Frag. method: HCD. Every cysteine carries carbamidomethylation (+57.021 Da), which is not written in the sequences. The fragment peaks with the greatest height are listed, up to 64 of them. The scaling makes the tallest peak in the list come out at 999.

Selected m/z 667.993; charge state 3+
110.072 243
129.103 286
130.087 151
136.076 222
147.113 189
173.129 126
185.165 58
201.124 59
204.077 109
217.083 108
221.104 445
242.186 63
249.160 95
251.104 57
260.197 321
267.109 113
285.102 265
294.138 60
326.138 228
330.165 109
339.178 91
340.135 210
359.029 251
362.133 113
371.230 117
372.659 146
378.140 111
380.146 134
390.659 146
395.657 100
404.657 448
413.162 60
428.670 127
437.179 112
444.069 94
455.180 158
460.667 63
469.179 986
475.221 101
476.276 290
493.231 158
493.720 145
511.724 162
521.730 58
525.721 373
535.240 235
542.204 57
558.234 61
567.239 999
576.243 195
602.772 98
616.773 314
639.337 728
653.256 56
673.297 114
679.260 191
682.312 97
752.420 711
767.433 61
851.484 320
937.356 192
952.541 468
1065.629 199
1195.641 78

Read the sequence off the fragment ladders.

For the precursor at m/z 667.993 in charge state 3+, the neutral mass is 2000.957 Da.

y series, C-terminal end first, starting from the mass of water plus a proton (19.018):
y1 147.113: +128.095 = K
y2 260.197: +113.084 = L/I
y4 476.276: +216.079 = a gap that fits D + T, or E + S (order open)
y5 639.337: +163.061 = Y
y6 752.420: +113.083 = L/I
y7 851.484: +99.064 = V
y8 952.541: +101.057 = T
y9 1065.629: +113.088 = L/I
Remaining mass between the last y ion and MH+: 936.34 = a stretch of undetermined residues

Start at 1.007 (a proton) and follow the b series from the N-terminus:
b2 285.102: +284.095 = a gap that fits H + M(+15.99) (order open)
b3 413.162: +128.060 = Q
b4 542.204: +129.042 = E
b5 679.260: +137.056 = H
b7 937.356: +258.096 = tentatively E + E

From these steps alone: <284.095>QEH<258.096>LTVLY<216.079>LK. L stands for leucine or isoleucine, which have the same mass.

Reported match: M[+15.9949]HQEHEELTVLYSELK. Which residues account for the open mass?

284.095 = M[+15.9949]H (calculated 284.094)
258.096 = EE (calculated 258.085)
216.079 = SE (calculated 216.075)
Calculated mass 2000.951 Da; observed 2000.957 Da.

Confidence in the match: 99%
Fragment annotation: 110.072 Imm-H; 129.103 y1-H2O+; 130.087 y1-NH3+; 136.076 Imm-Y; 147.113 y1+; 173.129 int TV-CO; 201.124 int TV; 217.083 int SE; 221.104 b2-CH4SO+; 242.186 y2-H2O+; 251.104 int YS; 260.197 y2+; 267.109 int EH; 285.102 b2+; 330.165 int SEL; 340.135 b5++; 362.133 int YSE-H2O; 371.230 y3-H2O+; 380.146 int YSE; 404.657 b6++; 413.162 b3+; 460.667 b7-NH3++; 469.179 b7++; 476.276 y4+; 493.231 int LYSE; 525.721 b8++; 542.204 b4+; 567.239 b9-H2O++; 576.243 b9++; 616.773 b10-H2O++; 639.337 y5+; 679.260 b5+; 752.420 y6+; 851.484 y7+; 937.356 b7+; 952.541 y8+; 1065.629 y9+